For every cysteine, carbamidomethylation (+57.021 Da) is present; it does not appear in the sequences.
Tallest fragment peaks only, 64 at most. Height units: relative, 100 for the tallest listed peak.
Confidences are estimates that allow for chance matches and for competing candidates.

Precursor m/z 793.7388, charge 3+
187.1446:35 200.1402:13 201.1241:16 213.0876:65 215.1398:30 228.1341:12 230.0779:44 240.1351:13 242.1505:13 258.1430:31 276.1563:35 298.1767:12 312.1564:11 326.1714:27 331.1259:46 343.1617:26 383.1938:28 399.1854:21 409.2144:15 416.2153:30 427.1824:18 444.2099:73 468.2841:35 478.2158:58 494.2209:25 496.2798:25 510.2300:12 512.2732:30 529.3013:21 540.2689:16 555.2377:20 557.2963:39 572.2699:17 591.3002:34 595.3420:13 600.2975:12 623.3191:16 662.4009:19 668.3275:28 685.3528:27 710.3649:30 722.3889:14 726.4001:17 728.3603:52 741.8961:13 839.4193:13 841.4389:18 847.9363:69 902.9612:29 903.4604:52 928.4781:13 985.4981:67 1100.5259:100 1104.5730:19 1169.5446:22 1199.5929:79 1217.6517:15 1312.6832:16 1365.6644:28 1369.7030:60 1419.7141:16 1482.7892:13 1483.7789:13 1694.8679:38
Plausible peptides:
1) ITDNLQPDIGLVDGSLHISDEK | 0.99
Precursor mass error: -0.8 ppm
Explained intensity: 78%
Source protein: Cysteine synthase 1 (FUG_LOCUS122076, A0A4U9F8A5)
Species: Gibberella zeae
Measured neutral mass: 2378.195 Da
Residues the ladder does not order: I1-T2, D3-N4, P7-D8, S19-D20, E21-K22
Assigned peaks:
187.14  a2
200.14  internal NL-CO
201.12  internal SL
213.09  internal PD
215.14  b2
228.13  internal NL
230.08  internal DN
242.15  internal LQ
258.14  y2-H2O
276.16  y2
312.16  b3-H2O
326.17  internal PDI
331.13  internal TDN
343.16  internal DNL
383.19  internal PDIG
416.22  a4
427.18  b4-NH3
444.21  b4
478.22  y4
496.28  internal PDIGL
529.30  a5
540.27  b5-NH3
557.30  b5
591.30  y5
600.30  y11++
668.33  b6-NH3
685.35  b6
728.36  y6
741.90  y14++
839.42  y16-NH3++
841.44  y7
847.94  y16++
902.96  y17-H2O++
903.46  y17-NH3++
928.48  y8
985.50  y9
1100.53  y10
1199.59  y11
1312.68  y12
1369.70  y13
1482.79  y14
1694.87  y16

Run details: Source species: Fusarium graminearum. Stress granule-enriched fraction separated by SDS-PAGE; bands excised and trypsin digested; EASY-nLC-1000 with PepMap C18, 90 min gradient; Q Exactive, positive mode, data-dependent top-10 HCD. Recorded for this sample: extract: stress granule-enriched fraction. Protease used: trypsin. Instrument | Q Exactive.